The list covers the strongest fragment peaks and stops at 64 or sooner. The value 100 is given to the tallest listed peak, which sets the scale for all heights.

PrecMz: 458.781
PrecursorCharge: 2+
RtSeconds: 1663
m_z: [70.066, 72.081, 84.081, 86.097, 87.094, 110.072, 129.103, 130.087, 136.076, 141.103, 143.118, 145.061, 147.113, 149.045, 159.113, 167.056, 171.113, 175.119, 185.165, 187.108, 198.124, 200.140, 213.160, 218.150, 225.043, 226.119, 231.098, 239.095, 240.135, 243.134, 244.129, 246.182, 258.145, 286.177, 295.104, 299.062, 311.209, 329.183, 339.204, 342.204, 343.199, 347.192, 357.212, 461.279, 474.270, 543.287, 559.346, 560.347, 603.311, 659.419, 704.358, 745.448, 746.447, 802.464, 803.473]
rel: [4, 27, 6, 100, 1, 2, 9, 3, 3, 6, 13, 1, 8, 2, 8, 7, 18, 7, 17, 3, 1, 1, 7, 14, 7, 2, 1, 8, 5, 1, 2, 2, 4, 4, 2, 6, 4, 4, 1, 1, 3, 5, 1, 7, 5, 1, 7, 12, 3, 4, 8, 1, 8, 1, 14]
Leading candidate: LGSVVIEAK picked at isotope +1 (prob. 90%); alternatively LGSLAKATR (prob. 5%)
PTMs: none
Elemental formula: C41H74N10O13
Neutral mass: 915.547 Da (M+1 peak)
Residues whose order the peaks leave open: V5-I6
Identified fragments (first sequence): immonium V (72.081) | immonium K-NH3 (84.081) | immonium L/I (86.097) | y1-H2O (129.103) | y1-NH3 (130.087) | a2 (143.118) | internal GS (145.061) | y1 (147.113) | internal SV-CO (159.113) | b2 (171.113) | internal VI-CO (185.165) | internal SV (187.108) | y2-H2O (200.140) | internal VI (213.160) | y2 (218.150) | internal GSV-H2O (226.119) | b3-H2O (240.135) | internal IE (243.134) | internal GSV (244.129) | b3 (258.145) | internal SVV (286.177) | y3-H2O (329.183) | b4-H2O (339.204) | internal VIE (342.204) | internal GSVV (343.199) | y3 (347.192) | b4 (357.212) | y5 (559.346) | y5 iso1 (560.347) | y7 (745.448) | y7 iso1 (746.447) | y8 (802.464) | y8 iso1 (803.473)

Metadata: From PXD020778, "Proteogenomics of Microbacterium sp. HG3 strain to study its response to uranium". The origin of the sample is Microbacterium sp. The sample: strain: HG3. Proteins were digested with trypsin. Analysis was carried out on Q Exactive HF.